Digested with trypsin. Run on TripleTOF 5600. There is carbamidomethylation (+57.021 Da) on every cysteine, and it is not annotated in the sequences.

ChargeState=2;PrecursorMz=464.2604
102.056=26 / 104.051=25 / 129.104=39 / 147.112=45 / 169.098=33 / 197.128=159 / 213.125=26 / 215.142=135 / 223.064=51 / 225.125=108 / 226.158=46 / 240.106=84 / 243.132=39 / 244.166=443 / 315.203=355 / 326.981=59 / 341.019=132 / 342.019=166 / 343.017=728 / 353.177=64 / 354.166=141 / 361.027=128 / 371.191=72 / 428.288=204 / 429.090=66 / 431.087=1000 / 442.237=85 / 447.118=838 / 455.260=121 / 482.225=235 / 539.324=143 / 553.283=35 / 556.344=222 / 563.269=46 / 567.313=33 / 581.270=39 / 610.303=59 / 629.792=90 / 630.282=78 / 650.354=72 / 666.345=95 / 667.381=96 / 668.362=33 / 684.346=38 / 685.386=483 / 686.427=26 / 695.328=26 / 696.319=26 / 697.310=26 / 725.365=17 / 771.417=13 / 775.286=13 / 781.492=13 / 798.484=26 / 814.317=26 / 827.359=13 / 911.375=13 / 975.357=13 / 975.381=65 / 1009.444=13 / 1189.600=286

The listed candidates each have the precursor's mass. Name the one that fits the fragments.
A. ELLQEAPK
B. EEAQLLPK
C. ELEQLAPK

The peptide is ELEQLAPK (C).

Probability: 99%
Assigned peaks:
685.39: y6
244.17: y2
315.20: y3
482.23: b4-18
556.34: y5
428.29: y4
539.32: y5-17
354.17: b3-18
215.14: a2
455.26: parent-18(2+)
225.13: b2-18
667.38: y6-18
666.35: b6-18
371.19: int LEQ
147.11: y1
243.13: b2
684.35: b6
668.36: y6-17
102.06: a1
798.48: y7